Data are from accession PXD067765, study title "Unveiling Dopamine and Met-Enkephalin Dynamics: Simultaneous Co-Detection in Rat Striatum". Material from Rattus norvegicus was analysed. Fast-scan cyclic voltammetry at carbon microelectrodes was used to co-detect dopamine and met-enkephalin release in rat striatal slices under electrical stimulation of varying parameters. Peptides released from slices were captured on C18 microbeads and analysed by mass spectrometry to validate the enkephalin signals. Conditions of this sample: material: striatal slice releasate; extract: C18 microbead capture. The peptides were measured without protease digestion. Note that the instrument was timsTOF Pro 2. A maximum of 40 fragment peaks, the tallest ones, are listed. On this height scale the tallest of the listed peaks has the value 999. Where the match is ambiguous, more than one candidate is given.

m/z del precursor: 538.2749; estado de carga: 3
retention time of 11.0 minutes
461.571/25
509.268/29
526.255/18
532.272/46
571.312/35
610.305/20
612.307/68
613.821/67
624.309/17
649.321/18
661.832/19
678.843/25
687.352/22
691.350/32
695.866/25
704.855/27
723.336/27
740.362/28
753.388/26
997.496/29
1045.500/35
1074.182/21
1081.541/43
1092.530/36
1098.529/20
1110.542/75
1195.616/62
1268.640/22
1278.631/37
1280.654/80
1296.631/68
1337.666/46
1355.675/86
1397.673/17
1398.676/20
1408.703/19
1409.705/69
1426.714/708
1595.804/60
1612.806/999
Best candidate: SVAEKTKEQASHLGGA
Chance of being right: 0.99
Elemental formula: C67H113N21O25
Monoisotopic mass: 1611.8216 Da
Mass error: -11.6 ppm
Intensity explained: 77%
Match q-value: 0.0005
Species: Rattus norvegicus
Measured neutral mass: 1611.803 Da
Residues whose order the peaks leave open: K7-E8, A10-H12, G14-A16
Fragment assignments: {"509.268": "y_15^3", "532.272": "prec-H2O^3", "612.307": "y_7", "613.821": "y_12^2", "704.855": "y_14-H2O^2", "723.336": "y_8-NH3", "740.362": "y_8", "753.388": "b_15-H2O^2", "997.496": "y_10", "1098.529": "y_11", "1268.640": "a_12", "1278.631": "b_12-H2O", "1296.631": "b_12", "1337.666": "y_13-H2O", "1355.675": "y_13", "1408.703": "y_14-H2O", "1409.705": "b_13", "1426.714": "y_14", "1612.806": "prec"}